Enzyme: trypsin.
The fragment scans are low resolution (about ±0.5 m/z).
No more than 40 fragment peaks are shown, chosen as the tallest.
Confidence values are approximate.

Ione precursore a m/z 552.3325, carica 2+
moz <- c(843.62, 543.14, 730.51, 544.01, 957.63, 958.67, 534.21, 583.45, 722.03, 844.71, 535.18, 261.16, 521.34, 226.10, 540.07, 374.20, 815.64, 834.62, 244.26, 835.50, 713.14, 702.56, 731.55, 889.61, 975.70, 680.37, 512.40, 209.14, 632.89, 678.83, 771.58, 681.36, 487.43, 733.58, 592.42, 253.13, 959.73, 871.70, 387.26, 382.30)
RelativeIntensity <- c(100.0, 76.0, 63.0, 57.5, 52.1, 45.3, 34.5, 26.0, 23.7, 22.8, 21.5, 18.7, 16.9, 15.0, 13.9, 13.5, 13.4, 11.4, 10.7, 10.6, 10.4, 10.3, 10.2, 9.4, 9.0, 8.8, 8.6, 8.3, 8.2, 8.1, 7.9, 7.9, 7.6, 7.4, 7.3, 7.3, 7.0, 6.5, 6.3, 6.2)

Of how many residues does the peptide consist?
The peptide is 9 residues long.

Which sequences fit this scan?
IRELAFLNK (0.99)

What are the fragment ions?
843.62,b(7)
543.14,parent-H2O++
730.51,b(6)
957.63,b(8)
583.45,b(5)
844.71,b(7) iso1
261.16,y(2)
521.34,y(4)
374.20,y(3)
815.64,a(7)
834.62,y(7)
244.26,y(2)-NH3
731.55,b(6) iso1
512.40,b(4)
592.42,y(5)
253.13,b(2)-NH3
382.30,b(3)-NH3

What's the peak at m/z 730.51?
Ion: b(6). m/z: 730.51. Corresponds to the first 6 residues (IRELAF), charge 1+.